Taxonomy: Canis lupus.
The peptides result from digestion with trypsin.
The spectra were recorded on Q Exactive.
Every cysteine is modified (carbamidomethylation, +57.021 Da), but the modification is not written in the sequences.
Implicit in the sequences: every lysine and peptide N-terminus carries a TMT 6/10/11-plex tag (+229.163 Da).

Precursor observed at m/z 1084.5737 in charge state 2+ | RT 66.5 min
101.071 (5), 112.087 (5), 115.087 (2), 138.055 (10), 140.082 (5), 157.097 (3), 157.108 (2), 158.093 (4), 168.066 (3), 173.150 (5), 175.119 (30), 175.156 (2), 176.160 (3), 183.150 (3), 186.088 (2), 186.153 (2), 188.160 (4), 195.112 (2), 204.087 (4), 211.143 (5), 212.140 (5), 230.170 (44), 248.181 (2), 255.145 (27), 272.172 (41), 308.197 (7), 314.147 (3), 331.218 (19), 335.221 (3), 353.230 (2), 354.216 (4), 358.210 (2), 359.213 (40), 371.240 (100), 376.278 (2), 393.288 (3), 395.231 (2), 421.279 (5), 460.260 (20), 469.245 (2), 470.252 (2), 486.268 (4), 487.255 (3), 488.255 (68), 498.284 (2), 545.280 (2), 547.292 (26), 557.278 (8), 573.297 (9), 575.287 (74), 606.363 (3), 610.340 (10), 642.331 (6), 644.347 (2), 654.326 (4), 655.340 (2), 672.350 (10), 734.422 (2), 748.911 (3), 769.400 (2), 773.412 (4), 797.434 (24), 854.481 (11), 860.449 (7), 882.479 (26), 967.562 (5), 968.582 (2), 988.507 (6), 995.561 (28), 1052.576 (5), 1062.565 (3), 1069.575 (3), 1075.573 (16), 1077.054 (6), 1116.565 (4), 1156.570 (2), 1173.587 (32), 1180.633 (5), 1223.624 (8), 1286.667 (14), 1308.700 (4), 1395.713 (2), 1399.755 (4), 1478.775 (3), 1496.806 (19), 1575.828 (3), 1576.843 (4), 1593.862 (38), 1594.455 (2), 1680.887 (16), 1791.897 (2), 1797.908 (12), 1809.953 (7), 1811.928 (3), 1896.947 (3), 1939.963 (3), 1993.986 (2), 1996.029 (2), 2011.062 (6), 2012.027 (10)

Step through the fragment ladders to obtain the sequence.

Charge 2+ and m/z 1084.5737 put the neutral mass of the precursor at 2167.133 Da.

y-ion ladder, read starting at the C-terminus, from H2O plus a proton (19.018):
y1 175.119: +156.101 = R
y2 272.172: +97.053 = P
y3 371.240: +99.068 = V
y4 486.268: +115.028 = D
y5 573.297: +87.029 = S
y7 773.412: +200.115 = a gap, perhaps L/I + S, or T + V
y8 860.449: +87.037 = S
y9 988.507: +128.058 = Q
y10 1116.565: +128.058 = Q
y11 1173.587: +57.022 = G
y12 1286.667: +113.080 = L/I
y13 1399.755: +113.088 = L/I
y15 1593.862: +194.107 = perhaps P + P
y16 1680.887: +87.025 = S
Whole peptide (MH+) minus the last y ion: 487.25 = perhaps E + E, after taking off the terminal +229.16

Reading the b ions from the N-terminus, with a proton (1.007) as the start:
b1 359.213: +358.206 = E with the terminal +229.16
b2 488.255: +129.042 = E
b3 575.287: +87.032 = S
b5 769.400: +194.113 = perhaps P + P
b6 882.479: +113.079 = L/I
b7 995.561: +113.082 = L/I
b8 1052.576: +57.015 = G
b9 1180.633: +128.057 = Q
b10 1308.700: +128.067 = Q
b(n) 1797.908: +489.208 = a gap, left open
Remainder from the last b ion to MH+ minus water: 352.22 = a gap, left open

These steps get as far as EES[gap 194.113]LLGQQS[gap 200.115]SDVPR, leaving the gaps open. I and L are not distinguished.

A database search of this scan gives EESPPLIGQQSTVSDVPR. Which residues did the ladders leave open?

194.113 = PP (calculated 194.106)
200.115 = TV (calculated 200.116)
Whole peptide: calculated 2167.132 Da, measured 2167.133.

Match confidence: 0.99
Peak labels: immonium Q (101.071) | immonium R-NH3 (112.087) | y(1)-H2O (157.108) | y(1)-NH3 (158.093) | y(1) (175.119) | int(PL-CO) (183.150) | int(GQ) (186.088) | int(PP) (195.112) | int(PL) (211.143) | cleaved tag (230.170) | y(2)-NH3 (255.145) | y(2) (272.172) | int(PPL) (308.197) | int(GQQ) (314.147) | a(1) (331.218) | y(3)-H2O (353.230) | y(3)-NH3 (354.216) | b(1) (359.213) | y(3) (371.240) | int(SPPL) (395.231) | int(PPLI) (421.279) | a(2) (460.260) | y(4)-NH3 (469.245) | y(4) (486.268) | b(2) (488.255) | a(3) (547.292) | b(3)-H2O (557.278) | y(5) (573.297) | b(3) (575.287) | int(PPLIGQ) (606.363) | b(4)-H2O (654.326) | y(6)-NH3 (655.340) | y(14)++ (748.911) | b(5) (769.400) | y(7) (773.412) | y(15)++ (797.434) | a(6) (854.481) | y(8) (860.449) | b(6) (882.479) | a(7) (967.562) | y(9) (988.507) | b(7) (995.561) | b(8) (1052.576) | prec-H2O++ (1075.573) | y(10) (1116.565) | y(11)-NH3 (1156.570) | y(11) (1173.587) | b(9) (1180.633) | y(12) (1286.667) | b(10) (1308.700) | y(13) (1399.755) | b(12)-H2O (1478.775) | y(15)-NH3 (1576.843) | y(15) (1593.862) | y(16) (1680.887) | b(15) (1797.908) | y(17) (1809.953)